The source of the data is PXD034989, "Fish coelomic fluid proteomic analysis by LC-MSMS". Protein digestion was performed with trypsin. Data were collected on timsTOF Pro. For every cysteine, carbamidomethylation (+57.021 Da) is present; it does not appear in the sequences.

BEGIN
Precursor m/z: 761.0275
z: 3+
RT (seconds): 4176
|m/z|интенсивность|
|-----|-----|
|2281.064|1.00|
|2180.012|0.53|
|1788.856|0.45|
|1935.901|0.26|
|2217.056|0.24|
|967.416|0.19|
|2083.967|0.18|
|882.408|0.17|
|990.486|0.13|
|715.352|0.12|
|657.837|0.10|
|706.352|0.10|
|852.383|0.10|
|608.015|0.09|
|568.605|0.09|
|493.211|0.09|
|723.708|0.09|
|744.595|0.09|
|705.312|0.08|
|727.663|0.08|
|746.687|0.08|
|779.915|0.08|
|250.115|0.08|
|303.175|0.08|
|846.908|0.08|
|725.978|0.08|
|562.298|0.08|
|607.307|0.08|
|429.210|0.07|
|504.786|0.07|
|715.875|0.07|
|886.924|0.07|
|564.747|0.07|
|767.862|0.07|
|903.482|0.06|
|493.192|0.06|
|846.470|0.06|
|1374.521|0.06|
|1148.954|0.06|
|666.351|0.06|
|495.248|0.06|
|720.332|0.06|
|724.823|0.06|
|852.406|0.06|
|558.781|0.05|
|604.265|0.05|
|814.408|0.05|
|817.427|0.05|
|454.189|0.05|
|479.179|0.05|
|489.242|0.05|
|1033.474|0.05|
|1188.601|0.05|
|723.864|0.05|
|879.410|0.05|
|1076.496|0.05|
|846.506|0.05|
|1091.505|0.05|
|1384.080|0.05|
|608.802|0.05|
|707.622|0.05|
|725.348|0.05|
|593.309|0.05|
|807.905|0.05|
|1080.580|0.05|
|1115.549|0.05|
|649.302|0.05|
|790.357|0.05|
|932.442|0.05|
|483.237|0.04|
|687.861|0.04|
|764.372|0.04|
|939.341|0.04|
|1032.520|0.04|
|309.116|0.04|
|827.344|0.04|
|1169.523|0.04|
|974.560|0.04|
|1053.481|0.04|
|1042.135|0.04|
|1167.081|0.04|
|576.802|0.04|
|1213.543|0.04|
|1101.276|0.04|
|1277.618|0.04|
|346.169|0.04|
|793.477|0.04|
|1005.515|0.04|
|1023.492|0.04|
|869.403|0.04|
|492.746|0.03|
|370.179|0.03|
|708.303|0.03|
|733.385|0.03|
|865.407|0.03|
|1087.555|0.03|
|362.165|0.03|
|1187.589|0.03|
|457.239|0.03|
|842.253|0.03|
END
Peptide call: TPFM[+15.9949]PRPPQFVDFTDADQR [99%]
PTMs: oxidation on M4; Elemental formula: C102H149N27O31S; Theoretical neutral mass: 2280.0634 Da; Precursor mass error: -1.2 ppm; Observed mass: 2280.061 Da; Order taken from the database: P2-F3, P5-Q9, F10-V11, Q18-R19
Explained peaks: 303.175 -> y2+, 429.210 -> b4-CH4SO+, 479.179 -> int. DFTD, 489.242 -> y4+, 493.211 -> b4+, 604.265 -> y5+, 657.837 -> b11++, 705.312 -> y6+, 706.352 -> b12-H2O++, 715.352 -> b12++, 852.383 -> y7+, 932.442 -> b16++, 967.416 -> y8+, 1033.474 -> y17-NH3++, 1213.543 -> y10+, 1788.856 -> y15+, 1935.901 -> y16+, 2180.012 -> y18+, 2281.064 -> p+